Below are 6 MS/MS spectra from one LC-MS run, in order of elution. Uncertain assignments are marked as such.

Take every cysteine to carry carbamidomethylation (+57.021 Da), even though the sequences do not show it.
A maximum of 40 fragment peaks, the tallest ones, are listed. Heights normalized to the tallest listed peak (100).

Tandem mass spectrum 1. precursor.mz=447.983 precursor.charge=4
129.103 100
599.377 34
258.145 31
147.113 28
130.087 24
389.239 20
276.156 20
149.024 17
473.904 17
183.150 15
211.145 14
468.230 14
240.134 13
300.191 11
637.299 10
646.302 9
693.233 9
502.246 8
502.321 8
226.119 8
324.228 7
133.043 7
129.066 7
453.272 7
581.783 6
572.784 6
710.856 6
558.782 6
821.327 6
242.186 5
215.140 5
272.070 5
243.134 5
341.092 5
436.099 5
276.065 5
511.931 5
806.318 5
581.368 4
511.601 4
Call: no reliable match

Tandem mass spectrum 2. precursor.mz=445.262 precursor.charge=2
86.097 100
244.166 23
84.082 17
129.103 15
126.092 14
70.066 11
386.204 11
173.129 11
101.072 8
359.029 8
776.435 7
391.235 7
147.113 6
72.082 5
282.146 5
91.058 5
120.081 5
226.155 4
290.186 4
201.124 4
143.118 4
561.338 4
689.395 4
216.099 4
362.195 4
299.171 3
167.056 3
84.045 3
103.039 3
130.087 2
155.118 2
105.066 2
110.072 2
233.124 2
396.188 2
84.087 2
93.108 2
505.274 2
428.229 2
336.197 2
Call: LSQK(+42.01)FPK - 99%
Cleavages seen: 6 of 6; Stretches of unproven order: none
Interpreted peaks:
147.11  y(1)
244.17  y(2)
391.24  y(3)
561.34  y(4)
689.40  y(5)
776.44  y(6)
201.12  b(2)
129.10  y(1)-H2O
130.09  y(1)-NH3
226.16  y(2)-H2O
173.13  a(2)
216.10  int SQ
299.17  int QK(+42.01)
386.20  int SQK(+42.01)
70.07  immonium P
84.05  immonium Q-NH3
84.08  immonium K-NH3
86.10  immonium L/I
101.07  immonium Q
120.08  immonium F
126.09  immonium K(ac)-NH3
143.12  immonium K(ac)

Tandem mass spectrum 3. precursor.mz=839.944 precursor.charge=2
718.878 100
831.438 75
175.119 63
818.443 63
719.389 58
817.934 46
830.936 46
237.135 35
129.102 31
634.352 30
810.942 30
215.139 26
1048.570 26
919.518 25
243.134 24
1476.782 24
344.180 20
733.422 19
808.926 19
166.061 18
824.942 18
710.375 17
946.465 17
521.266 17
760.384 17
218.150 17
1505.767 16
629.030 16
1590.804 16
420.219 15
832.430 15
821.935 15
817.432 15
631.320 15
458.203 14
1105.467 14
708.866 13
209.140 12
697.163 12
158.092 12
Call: IETM(+15.99)REK(+42.01)VLTSSAR - 90%
Cleavages seen: 7 of 13; Stretches of unproven order: I1-E2, M4-K7, S11-A13
Interpreted peaks:
175.12  y(1)
420.22  y(4)
521.27  y(5)
634.35  y(6)
733.42  y(7)
718.88  y(12)++
243.13  b(2)
344.18  b(3)
946.47  b(7)
158.09  y(1)-NH3
215.14  a(2)
830.94  parent-H2O++
831.44  parent-NH3++

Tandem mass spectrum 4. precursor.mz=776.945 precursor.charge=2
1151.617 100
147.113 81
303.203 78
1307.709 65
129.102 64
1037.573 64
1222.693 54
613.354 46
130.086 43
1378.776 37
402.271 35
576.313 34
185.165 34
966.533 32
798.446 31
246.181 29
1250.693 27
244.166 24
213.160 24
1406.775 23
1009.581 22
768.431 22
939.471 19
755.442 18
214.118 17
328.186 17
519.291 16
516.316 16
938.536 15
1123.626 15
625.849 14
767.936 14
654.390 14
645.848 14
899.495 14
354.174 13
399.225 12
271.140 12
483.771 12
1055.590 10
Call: VLDAVRGSPAANVGVK - 99%
Cleavages seen: 12 of 15; Stretches of unproven order: V1-L2, G7-S8, P9-A10
Interpreted peaks:
147.11  y(1)
246.18  y(2)
303.20  y(3)
402.27  y(4)
516.32  y(5)
755.44  y(8)
899.50  y(10)
1055.59  y(11)
613.35  y(13)++
213.16  b(2)
328.19  b(3)
399.23  b(4)
654.39  b(6)
798.45  b(8)
966.53  b(10)
483.77  b(10)++
1037.57  b(11)
519.29  b(11)++
1151.62  b(12)
576.31  b(12)++
1250.69  b(13)
625.85  b(13)++
1307.71  b(14)
1406.78  b(15)
129.10  y(1)-H2O
130.09  y(1)-NH3
645.85  b(14)-NH3++
185.17  a(2)
938.54  a(10)
1009.58  a(11)
1123.63  a(12)
1222.69  a(13)
1378.78  a(15)
767.94  parent-H2O++
768.43  parent-NH3++
214.12  int NV
271.14  int NVG
354.17  int PAAN

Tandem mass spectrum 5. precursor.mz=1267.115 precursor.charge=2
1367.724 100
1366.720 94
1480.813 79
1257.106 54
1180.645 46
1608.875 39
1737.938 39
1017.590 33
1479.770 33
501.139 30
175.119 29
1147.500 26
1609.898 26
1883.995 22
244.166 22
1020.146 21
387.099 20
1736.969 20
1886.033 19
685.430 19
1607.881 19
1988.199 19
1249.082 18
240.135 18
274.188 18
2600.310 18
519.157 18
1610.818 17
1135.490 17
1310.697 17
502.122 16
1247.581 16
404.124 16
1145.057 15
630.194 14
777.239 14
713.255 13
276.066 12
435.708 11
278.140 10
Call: none found

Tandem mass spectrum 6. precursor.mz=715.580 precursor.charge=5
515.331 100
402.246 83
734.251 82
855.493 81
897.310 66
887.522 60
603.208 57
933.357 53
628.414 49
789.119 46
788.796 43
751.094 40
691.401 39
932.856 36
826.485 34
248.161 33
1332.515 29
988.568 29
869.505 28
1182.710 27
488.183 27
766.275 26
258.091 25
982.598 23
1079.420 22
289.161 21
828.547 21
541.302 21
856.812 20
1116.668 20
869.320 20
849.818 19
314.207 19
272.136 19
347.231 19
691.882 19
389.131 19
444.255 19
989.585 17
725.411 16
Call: MPCTEDYLSLILNRLCVLHEKTPVSEKVTK - 90%
Cleavages seen: 14 of 29; Stretches of unproven order: M1-C3, T4-D6, L12-L18, H19-E20, P23-V24, S25-K27, T29-K30
Interpreted peaks:
248.16  y(2)
347.23  y(3)
691.40  y(6)
887.52  y(8)
988.57  y(9)
1116.67  y(10)
691.88  y(12)++
751.09  y(19)+++
788.80  y(20)+++
826.49  y(21)+++
855.49  y(22)+++
389.13  b(3)
734.25  b(6)
897.31  b(7)
869.51  y(8)-H2O
1079.42  b(9)-H2O
869.32  a(7)
258.09  int PC
314.21  int LSL
488.18  int PCTE
541.30  int PVSEK
603.21  int PCTED
766.28  int PCTEDY

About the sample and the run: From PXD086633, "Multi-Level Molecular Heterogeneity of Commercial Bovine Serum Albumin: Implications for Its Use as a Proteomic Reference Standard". The material is from Bos taurus. The study characterises molecular heterogeneity of commercial bovine serum albumin preparations used as proteomic reference standards, including co-purified plasma and milk proteins, genetic variants, non-enzymatic modifications and non-specific proteolysis. Preparations from several commercial suppliers were digested and analysed by nanoflow LC-MS/MS, one run per supplier. Conditions of this sample: material: commercial serum albumin preparation; commercial source: Sigma-Aldrich; extract: reduced, carbamidomethylated, trypsin digest. The digest was prepared with trypsin. Mass spectrometer: Q Exactive. Fragmentation method: HCD.